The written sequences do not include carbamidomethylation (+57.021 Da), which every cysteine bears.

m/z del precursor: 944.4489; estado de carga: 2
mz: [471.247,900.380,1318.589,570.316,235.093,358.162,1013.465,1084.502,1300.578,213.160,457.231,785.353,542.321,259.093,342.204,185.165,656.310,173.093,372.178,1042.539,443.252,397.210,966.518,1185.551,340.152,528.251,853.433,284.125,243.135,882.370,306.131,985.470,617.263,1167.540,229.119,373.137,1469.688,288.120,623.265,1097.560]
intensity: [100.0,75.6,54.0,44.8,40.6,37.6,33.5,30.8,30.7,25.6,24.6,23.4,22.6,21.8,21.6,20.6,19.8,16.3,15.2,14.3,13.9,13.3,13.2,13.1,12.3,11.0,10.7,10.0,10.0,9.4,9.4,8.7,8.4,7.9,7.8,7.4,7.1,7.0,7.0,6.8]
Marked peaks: 173.093: internal-AT, 185.165: a2, 213.160: b2, 229.119: internal-EV, 235.093: y2, 243.135: internal-IE, 259.093: internal-EE, 284.125: internal-PGE, 288.120: y3-H2O, 306.131: y3, 340.152: internal-EEV-H2O, 342.204: b3, 358.162: internal-EEV, 372.178: internal-IEE, 373.137: internal-QED, 397.210: internal-PGEL, 443.252: a4, 471.247: b4, 528.251: internal-PGELM, 542.321: a5, 570.316: b5, 656.310: internal-PGELMQ, 853.433: b8, 966.518: b9, 1097.560: b10, 1300.578: y12-H2O, 1318.589: y12, 1469.688: b13
Best match: VIEEVPGELMQEDLATD, 0.99
Modified residues: none
Elemental formula: C80H130N18O32S
Mass error: +0.7 ppm
Matched intensity: 70%
Cleavages seen: 10 of 16
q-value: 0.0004
Neutral mass: 1886.883 Da
Peptide ends: one end was not made by the enzyme
Order not fixed by the main ion series: V1-I2, P6-E8, Q11-D13, T16-D17

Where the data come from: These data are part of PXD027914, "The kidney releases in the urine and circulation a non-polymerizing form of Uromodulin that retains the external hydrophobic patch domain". Material from Homo sapiens was analysed. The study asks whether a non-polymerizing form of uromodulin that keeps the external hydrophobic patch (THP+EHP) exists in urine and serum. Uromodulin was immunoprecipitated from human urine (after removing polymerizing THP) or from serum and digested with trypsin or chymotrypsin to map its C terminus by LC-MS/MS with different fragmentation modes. Conditions of this sample: method: Orbitrap Fusion Lumos, chymotrypsin digest, EThcD. Digestion protease: chymotrypsin. Fragmentation: HCD.